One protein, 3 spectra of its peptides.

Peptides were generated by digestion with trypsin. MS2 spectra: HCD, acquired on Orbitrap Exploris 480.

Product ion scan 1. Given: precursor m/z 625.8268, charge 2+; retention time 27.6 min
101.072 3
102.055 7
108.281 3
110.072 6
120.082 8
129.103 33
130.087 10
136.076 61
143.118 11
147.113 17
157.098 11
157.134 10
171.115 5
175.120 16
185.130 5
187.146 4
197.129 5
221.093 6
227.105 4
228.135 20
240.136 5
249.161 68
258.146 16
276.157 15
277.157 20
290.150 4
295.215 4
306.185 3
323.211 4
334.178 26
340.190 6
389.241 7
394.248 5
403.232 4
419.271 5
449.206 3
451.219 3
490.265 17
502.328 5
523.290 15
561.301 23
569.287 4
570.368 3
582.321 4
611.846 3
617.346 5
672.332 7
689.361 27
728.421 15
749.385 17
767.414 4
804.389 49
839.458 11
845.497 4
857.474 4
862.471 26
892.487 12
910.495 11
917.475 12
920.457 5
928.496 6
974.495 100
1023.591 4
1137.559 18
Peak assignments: Q immonium at 101.072 | Y immonium at 136.076 | GL-CO internal at 143.118 | GL internal at 171.115 | y_1 at 175.120 | YG internal at 221.093 | a_2 at 249.161 | b_2 at 277.157 | y_2 at 290.150 | a_3 at 306.185 | b_3 at 334.178 | y_3 at 403.232 | YGLD internal at 449.206 | y_4 at 490.265 | y_5 at 561.301 | y_10^2+ at 569.287 | b_6-H2O at 672.332 | y_6 at 689.361 | y_7 at 804.389 | y_8 at 917.475 | y_9 at 974.495 | y_10 at 1137.559
Top hit: LYGLDQASLDR, probability 99%

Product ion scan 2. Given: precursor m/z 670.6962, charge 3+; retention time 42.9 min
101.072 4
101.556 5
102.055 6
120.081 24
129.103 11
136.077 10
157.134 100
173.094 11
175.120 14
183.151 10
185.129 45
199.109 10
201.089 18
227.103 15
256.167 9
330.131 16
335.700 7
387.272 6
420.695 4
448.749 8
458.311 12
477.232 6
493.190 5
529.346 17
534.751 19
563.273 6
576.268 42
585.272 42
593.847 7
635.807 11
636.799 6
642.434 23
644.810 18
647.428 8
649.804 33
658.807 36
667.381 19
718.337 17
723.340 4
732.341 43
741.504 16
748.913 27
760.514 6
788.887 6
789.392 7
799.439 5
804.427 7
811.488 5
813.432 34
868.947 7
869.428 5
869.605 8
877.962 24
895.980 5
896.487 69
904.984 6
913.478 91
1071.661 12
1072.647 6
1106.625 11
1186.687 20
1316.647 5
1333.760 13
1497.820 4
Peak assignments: E immonium at 102.055 | F immonium at 120.081 | Y immonium at 136.077 | a_2 at 157.134 | AE-CO internal at 173.094 | y_1 at 175.120 | b_2 at 185.129 | AE internal at 201.089 | b_3 at 256.167 | AEE internal at 330.131 | y_4 at 458.311 | y_5 at 529.346 | y_11^2+ at 593.847 | y_6 at 642.434 | y_12^2+ at 667.381 | y_7 at 741.504 | y_13^2+ at 748.913 | y_14-H2O^2+ at 804.427 | y_14^2+ at 813.432 | y_15-H2O^2+ at 868.947 | y_8 at 869.605 | y_15^2+ at 877.962 | y_16^2+ at 913.478 | y_10 at 1071.661 | y_11 at 1186.687 | y_12 at 1333.760
Top hit: AIAEEYFDSDKVLAGLLR, probability 99%
Probably mixed in: RPNGYHDIDTFFLPLPEPADVLR, 4+, precursor 671.35. Ions: y_3 at 387.272 | y_7 at 799.439 | y_8 at 896.487 | y_10 at 1106.625

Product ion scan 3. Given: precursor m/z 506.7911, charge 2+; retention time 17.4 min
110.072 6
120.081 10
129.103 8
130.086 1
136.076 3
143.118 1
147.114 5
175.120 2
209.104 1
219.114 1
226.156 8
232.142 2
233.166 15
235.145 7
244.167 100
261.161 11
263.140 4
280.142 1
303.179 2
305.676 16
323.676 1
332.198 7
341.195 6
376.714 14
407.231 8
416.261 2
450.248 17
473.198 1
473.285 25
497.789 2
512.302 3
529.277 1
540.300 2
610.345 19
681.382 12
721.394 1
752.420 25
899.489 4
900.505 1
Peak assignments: H immonium at 110.072 | F immonium at 120.081 | y_1 at 175.120 | AH internal at 209.104 | FA internal at 219.114 | y_2 at 232.142 | a_2 at 233.166 | b_2 at 261.161 | AAH internal at 280.142 | y_3 at 303.179 | y_6^2+ at 305.676 | b_3 at 332.198 | y_7^2+ at 341.195 | y_8^2+ at 376.714 | y_4 at 416.261 | y_9^2+ at 450.248 | y_5 at 473.285 | precursor-H2O^2+ at 497.789 | a_5 at 512.302 | b_5 at 540.300 | y_6 at 610.345 | y_7 at 681.382 | y_8 at 752.420 | y_9 at 899.489
Top hit: LFAAHGLAGR, probability 99%

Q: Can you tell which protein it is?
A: Glycosyltransferase family 1 protein (C3Y92_14260, A0A4P6HM83, Solidesulfovibrio carbinolicus).

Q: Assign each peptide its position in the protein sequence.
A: LFAAHGLAGR (73-82), LYGLDQASLDR (93-103), AIAEEYFDSDKVLAGLLR (366-383).

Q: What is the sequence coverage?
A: 39/388 residues (10%).